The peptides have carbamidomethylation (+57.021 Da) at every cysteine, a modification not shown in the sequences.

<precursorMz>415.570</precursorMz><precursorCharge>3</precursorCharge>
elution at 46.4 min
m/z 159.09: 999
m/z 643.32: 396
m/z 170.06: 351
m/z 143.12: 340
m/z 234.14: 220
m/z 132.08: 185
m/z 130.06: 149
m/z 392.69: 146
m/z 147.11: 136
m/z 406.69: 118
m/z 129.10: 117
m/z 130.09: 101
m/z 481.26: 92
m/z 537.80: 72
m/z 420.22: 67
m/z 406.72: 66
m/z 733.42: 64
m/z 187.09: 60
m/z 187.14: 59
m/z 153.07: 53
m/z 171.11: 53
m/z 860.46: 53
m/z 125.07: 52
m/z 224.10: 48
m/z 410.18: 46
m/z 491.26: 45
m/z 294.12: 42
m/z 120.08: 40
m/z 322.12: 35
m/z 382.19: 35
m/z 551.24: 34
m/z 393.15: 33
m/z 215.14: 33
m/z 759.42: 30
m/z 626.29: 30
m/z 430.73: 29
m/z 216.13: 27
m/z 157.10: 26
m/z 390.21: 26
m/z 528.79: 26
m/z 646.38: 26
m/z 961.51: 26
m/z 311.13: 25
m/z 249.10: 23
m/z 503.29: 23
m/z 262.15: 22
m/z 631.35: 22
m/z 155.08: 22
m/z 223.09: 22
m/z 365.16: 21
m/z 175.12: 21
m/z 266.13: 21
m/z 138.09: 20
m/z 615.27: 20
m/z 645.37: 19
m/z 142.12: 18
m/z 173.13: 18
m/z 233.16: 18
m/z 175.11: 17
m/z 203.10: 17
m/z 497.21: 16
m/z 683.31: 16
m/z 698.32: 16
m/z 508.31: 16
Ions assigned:
120.08,immonium F
129.10,y1-H2O+
130.09,y1-NH3+
143.12,a2+
147.11,y1+
171.11,b2+
430.73,y7++
481.26,y8++
508.31,y4+
528.79,y9-H2O++
537.80,y9++
645.37,y5+
759.42,y6+
860.46,y7+
961.51,y8+
Candidate: GILTTNHTFLK
P(correct): 99%
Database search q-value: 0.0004; Protein: Putative [LysW]-L-2-aminoadipate/[LysW]-L-glutamate phosphate reductase (argC, A0A060HRX8); Organism: Nitrososphaera viennensis

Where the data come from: In terms of species, the sample is from Nitrososphaera viennensis EN76. For digestion, trypsin was used. Fragmentation by HCD; spectra measured on Q Exactive HF.